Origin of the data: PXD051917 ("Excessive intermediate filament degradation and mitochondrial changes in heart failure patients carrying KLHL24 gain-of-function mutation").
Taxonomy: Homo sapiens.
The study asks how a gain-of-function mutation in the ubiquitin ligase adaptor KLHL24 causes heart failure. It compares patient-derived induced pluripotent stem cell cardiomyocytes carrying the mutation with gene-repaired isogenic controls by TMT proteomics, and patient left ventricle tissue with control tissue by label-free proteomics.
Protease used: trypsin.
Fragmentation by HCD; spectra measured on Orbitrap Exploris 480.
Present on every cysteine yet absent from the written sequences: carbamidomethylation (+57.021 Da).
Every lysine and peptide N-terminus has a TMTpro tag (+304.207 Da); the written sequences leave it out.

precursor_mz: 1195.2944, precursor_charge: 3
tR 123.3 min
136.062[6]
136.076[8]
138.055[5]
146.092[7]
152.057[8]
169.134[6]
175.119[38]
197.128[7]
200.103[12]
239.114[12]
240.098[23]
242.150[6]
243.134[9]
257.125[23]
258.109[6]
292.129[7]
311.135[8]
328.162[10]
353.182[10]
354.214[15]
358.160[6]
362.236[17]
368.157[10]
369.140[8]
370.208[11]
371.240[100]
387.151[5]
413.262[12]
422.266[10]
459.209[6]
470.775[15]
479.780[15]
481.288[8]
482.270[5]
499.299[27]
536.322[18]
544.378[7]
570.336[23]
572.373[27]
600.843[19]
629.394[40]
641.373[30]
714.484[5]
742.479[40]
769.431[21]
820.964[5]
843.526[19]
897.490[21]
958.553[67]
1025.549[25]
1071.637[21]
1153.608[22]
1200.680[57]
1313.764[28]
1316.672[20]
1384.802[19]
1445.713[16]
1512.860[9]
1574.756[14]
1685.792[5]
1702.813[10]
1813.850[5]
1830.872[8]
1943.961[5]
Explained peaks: 136.076 Y immonium, 169.134 int(PV-CO), 175.119 y1, 197.128 int(PV), 200.103 int(AQ), 240.098 int(QE-H2O), 242.150 int(QL), 243.134 int(LE), 257.125 int(QQ), 258.109 int(QE), 292.129 int(YQ), 328.162 int(AQQ), 354.214 y3-NH3, 358.160 int(DLE), 362.236 b1, 369.140 int(QEE-H2O), 370.208 int(QQL), 371.240 y3, 387.151 int(QEE), 459.209 int(TDLE), 481.288 y4-H2O, 482.270 y4-NH3, 499.299 y4, 544.378 a3, 570.336 y5, 572.373 b3, 629.394 b4, 641.373 y6, 714.484 a5, 742.479 b5, 769.431 y7, 843.526 b6, 897.490 y8, 958.553 b7, 1025.549 y9, 1071.637 b8, 1153.608 y10, 1200.680 b9, 1313.764 b10, 1316.672 y11, 1384.802 b11, 1445.713 y12, 1512.860 b12, 1574.756 y13, 1685.792 y14-NH3, 1702.813 y14, 1813.850 y15-NH3, 1830.872 y15, 1943.961 y16
Proposed peptide: GPLGLTDLELAQQLQQEEYQQQQAAQPVR
Reliability: 0.99
Modifications: only the fixed ones
Calculated mass: 3582.8603 Da
Share of listed intensity explained: 85%
Cleavages seen: 26 of 28
Order taken from the database: P2-L3, P27-V28